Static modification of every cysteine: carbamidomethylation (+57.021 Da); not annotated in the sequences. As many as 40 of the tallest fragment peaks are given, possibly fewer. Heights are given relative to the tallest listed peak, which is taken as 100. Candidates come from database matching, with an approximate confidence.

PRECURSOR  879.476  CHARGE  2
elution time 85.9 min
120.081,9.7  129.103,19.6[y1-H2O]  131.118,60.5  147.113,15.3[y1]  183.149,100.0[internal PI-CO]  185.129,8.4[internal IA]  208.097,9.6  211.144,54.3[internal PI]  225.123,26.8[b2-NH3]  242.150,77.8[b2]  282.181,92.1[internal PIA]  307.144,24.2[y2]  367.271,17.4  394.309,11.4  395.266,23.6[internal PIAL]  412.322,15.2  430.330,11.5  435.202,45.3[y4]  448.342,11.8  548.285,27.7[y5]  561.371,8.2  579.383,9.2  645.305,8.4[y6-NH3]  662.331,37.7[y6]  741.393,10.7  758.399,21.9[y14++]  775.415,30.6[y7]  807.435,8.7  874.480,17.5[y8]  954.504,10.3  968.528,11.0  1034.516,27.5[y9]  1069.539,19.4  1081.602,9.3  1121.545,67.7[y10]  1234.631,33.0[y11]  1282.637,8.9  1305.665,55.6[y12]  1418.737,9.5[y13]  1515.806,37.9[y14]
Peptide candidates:
- LQPIALSCVLNIGACK picked at isotope +1 (confidence 90%)
Modified residues: only the fixed ones | Molecular formula: C76H133N21O22S2 | Cleavages seen: 13 of 15 | Protein match: Peptidyl-prolyl cis-trans isomerase D (PPID, Q08752) | Residues: 268-283 | Order not shown by the fragments: L1-Q2, G13-A14

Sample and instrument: The sample was sourced from Homo sapiens. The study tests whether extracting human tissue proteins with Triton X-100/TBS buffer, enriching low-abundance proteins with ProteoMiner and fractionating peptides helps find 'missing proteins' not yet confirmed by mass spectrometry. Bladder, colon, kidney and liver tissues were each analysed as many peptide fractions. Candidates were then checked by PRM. Recorded for this sample: material: liver tissue; method: LC-MS/MS, Q Exactive HF. The digesting enzyme was trypsin. Ions fragmented via HCD.